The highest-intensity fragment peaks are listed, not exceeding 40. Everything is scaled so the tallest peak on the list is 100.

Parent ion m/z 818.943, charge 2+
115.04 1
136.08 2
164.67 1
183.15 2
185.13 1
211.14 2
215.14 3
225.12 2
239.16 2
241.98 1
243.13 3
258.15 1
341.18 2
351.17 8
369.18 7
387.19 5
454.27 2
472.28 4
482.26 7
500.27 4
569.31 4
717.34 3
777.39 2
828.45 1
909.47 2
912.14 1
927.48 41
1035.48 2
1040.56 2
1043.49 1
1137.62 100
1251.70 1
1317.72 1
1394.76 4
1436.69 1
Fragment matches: 185.13 [y_1]; 717.34 [y_6]; 927.48 [y_8]; 1040.56 [y_9]; 1137.62 [y_10]; 569.31 [y_10(2+)]; 1394.76 [y_13]; 243.13 [b_2]; 387.19 [b_4]; 500.27 [b_5]; 909.47 [y_8-H2O]; 225.12 [b_2-H2O]; 369.18 [b_4-H2O]; 482.26 [b_5-H2O]; 215.14 [a_2]; 472.28 [a_5]; 183.15 [LP-CO internal]; 211.14 [LP internal]; 258.15 [LGS internal]
Putative IDs: {"ELGSLPLPLSTSEQR[Label:13C(6)15N(4)]": 0.99}
Modified residues: a heavy SILAC label on R15 | Molecular formula: C64[13C]6H119N15[15N]4O25 | Monoisotopic mass: 1635.8707 Da | Matched intensity: 87% | Protein: Syntaxin-12 (STX12, Q86Y82) | Protein positions: 83-97 | Species: Homo sapiens | Neutral mass: 1635.871 Da | Order not fixed by the main ion series: E1-L2, G3-S4, P8-L9, S10-Q14

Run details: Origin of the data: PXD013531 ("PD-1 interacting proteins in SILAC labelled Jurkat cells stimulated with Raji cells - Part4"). The sample is from Homo sapiens. The sample: strain: Jurkat T cells with heavy-labelled Raji B cells; material: PD-1-OST affinity-purified complexes from cell lysate; extract: Strep-Tactin affinity purification. The protein sample was treated with trypsin for digestion. Which instrument? Orbitrap Fusion Lumos. Fragments with a clear isotope pattern were recalculated as singly charged ions.